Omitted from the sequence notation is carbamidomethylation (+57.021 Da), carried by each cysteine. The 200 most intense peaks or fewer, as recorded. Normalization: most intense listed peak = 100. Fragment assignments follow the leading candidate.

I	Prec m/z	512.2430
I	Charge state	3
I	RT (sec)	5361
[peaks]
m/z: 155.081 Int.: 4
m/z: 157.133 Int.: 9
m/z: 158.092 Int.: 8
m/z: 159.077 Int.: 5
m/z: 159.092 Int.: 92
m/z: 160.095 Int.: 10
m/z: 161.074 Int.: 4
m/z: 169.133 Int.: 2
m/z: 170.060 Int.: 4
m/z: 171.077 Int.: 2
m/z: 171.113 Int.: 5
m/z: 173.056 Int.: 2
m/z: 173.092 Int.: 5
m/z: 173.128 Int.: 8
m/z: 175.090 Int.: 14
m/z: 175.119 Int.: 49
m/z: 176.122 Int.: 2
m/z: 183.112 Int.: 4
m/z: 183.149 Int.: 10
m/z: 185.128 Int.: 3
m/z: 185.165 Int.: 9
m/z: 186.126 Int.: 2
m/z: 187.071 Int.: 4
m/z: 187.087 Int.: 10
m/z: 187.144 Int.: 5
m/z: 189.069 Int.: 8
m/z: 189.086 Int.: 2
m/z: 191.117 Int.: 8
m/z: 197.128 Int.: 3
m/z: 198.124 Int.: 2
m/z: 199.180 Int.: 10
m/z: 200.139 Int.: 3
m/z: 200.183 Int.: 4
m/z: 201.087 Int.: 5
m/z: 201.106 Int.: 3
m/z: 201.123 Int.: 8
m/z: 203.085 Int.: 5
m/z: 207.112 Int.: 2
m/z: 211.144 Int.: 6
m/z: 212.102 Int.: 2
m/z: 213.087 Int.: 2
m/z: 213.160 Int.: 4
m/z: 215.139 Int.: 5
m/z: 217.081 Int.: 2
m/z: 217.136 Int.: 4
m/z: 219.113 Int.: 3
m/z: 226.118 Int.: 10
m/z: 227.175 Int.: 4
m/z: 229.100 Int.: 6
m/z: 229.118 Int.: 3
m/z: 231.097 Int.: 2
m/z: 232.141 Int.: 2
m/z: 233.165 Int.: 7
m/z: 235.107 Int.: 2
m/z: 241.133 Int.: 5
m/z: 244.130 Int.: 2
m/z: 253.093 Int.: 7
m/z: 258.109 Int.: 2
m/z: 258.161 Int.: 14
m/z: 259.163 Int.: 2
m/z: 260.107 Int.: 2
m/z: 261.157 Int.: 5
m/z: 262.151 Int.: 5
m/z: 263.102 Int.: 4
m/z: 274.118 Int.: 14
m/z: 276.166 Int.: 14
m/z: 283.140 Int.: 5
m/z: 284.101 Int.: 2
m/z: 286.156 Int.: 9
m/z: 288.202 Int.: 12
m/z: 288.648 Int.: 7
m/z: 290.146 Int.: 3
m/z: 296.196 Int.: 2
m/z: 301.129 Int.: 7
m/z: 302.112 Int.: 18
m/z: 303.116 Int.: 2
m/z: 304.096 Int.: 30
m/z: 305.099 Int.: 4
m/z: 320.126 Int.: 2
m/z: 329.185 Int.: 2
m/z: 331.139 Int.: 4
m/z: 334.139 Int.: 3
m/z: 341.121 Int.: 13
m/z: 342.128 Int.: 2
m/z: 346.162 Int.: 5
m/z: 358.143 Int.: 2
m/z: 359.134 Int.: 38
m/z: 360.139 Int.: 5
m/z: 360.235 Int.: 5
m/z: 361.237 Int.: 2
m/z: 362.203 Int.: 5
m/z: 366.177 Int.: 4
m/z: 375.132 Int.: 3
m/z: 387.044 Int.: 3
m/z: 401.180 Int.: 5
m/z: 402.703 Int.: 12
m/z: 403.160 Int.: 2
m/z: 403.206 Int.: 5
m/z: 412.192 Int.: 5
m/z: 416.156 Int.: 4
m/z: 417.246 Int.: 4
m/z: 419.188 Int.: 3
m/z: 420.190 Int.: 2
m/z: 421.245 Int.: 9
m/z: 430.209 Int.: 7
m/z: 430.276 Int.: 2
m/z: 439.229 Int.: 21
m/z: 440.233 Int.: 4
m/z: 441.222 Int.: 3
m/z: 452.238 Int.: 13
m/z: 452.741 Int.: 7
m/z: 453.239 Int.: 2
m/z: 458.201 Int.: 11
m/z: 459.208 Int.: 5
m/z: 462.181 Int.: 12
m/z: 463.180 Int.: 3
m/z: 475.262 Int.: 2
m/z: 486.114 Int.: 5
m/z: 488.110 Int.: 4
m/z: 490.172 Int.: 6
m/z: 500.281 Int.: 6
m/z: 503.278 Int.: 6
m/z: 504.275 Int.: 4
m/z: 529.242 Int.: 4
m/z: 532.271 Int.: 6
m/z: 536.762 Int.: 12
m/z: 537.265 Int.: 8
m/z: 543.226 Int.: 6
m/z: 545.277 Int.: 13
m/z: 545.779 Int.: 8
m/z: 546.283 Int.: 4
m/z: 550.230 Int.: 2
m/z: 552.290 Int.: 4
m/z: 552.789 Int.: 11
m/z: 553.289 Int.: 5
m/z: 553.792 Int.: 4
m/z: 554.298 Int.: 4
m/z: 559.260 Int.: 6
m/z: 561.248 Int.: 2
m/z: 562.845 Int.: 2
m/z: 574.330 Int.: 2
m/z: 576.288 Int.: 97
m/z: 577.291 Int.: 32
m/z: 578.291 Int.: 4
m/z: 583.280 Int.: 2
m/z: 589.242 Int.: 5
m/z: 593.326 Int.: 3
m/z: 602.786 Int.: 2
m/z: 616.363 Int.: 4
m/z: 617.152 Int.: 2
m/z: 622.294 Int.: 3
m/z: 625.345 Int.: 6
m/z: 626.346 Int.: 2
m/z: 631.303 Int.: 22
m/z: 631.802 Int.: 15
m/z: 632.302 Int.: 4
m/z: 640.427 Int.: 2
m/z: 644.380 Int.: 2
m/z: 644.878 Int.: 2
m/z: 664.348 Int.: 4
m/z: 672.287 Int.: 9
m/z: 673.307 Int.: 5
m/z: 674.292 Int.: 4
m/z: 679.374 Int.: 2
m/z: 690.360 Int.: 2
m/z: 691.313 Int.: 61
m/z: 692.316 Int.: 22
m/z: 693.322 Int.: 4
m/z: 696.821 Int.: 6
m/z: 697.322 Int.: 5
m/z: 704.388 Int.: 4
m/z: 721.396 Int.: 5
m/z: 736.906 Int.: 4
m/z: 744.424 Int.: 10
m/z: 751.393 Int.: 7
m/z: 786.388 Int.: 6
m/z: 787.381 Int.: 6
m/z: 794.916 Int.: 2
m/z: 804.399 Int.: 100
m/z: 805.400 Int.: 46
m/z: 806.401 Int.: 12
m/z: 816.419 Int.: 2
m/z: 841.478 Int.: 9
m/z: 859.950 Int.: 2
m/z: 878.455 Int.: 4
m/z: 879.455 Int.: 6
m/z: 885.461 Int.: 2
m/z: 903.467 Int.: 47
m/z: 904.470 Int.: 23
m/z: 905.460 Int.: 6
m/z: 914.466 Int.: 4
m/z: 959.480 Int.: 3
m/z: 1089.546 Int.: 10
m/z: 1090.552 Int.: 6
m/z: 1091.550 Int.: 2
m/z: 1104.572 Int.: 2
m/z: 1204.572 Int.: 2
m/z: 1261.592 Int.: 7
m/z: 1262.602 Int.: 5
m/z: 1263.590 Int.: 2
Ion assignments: 175.119: y1; 276.166: y2; 439.229: y3; 576.288: y4; 288.648: y4(2+); 691.313: y5; 346.162: y5(2+); 804.399: y6; 402.703: y6(2+); 903.467: y7; 452.238: y7(2+); 1089.546: y8; 545.277: y8(2+); 1204.572: y9; 602.786: y9(2+); 1261.592: y10; 631.303: y10(2+); 696.821: y11(2+); 274.118: b3; 158.092: y1-17; 559.260: y4-17; 673.307: y5-18; 674.292: y5-17; 786.388: y6-18; 885.461: y7-18; 536.762: y8-17(2+); 622.294: y10-18(2+); 161.074: internal-MG-28; 173.056: internal-GD; 175.090: internal-AM-28; 185.165: internal-VI-28; 189.069: internal-MG; 201.123: internal-ID-28; 203.085: internal-AM; 213.160: internal-VI; 229.118: internal-ID; 253.093: internal-DH; 258.161: internal-WV-28; 260.107: internal-AMG; 286.156: internal-WV; 301.129: internal-HY; 302.112: internal-DW; 304.096: internal-MGD; 359.134: internal-GDW; 366.177: internal-IDH; 375.132: internal-AMGD; 401.180: internal-DWV; 416.156: internal-DHY; 458.201: internal-GDWV; 490.172: internal-MGDW; 529.242: internal-IDHY; 159.092: imm. W; 160.095: imm. W iso1; 176.122: y1 iso1; 259.163: internal-WV-28 iso1; 303.116: internal-DW iso1; 305.099: internal-MGD iso1; 360.139: internal-GDW iso1; 403.206: y6(2+) iso1; 440.233: y3 iso1; 452.741: y7(2+) iso1; 453.239: y7(2+) iso2; 459.208: internal-GDWV iso1; 537.265: y8-17(2+) iso1; 545.779: y8(2+) iso1; 546.283: y8(2+) iso2; 577.291: y4 iso1; 578.291: y4 iso2; 631.802: y10(2+) iso1; 632.302: y10(2+) iso2; 692.316: y5 iso1; 693.322: y5 iso2; 697.322: y11(2+) iso1; 805.400: y6 iso1; 806.401: y6 iso2; 904.470: y7 iso1; 1090.552: y8 iso1; 1091.550: y8 iso2; 1262.602: y10 iso1
Call: AAMGDWVIDHYTR
Estimated confidence: 0.99
Mods: none; Chemical formula: C68H99N19O20S; Share of listed intensity explained: 68%; Cleavages seen: 11 of 12; Species: Ruegeria pomeroyi; Precursor neutral mass: 1533.707 Da; Order taken from the database: none

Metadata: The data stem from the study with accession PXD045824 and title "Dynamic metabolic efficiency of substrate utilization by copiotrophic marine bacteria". Species in the dataset: Alteromonas macleodii and Ruegeria pomeroyi DSS-3. Sample conditions: strain: DSS-3; material: cells; medium: glucose + acetate. Proteolysis was carried out with trypsin. Acquired on Orbitrap Fusion.